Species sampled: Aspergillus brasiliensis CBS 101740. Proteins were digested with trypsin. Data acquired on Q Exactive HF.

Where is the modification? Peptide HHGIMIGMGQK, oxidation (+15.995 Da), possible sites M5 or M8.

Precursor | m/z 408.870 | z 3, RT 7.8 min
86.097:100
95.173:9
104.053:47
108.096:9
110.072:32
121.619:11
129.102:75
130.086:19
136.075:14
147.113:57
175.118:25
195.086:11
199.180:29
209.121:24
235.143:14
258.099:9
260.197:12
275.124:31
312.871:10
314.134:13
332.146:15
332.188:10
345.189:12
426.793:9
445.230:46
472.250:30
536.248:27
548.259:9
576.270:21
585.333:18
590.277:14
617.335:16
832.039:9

It is on M8, making the peptide HHGIMIGM(ox)GQK. M8 fits y5+ at 536.248 and b5+ at 576.270; the alternative, M5, fails to.

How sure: almost certain
Fragment matches: 86.097 = immonium L/I | 104.053 = immonium M | 110.072 = immonium H | 129.102 = y1-H2O+ | 130.086 = y1-NH3+ | 147.113 = y1+ | 195.086 = int. HG | 275.124 = b2+ | 314.134 = b3-H2O+ | 332.146 = b3+ | 332.188 = y3+ | 445.230 = b4+ | 472.250 = y5-CH4SO+ | 536.248 = y5+ | 576.270 = b5+ | 585.333 = y6-CH4SO+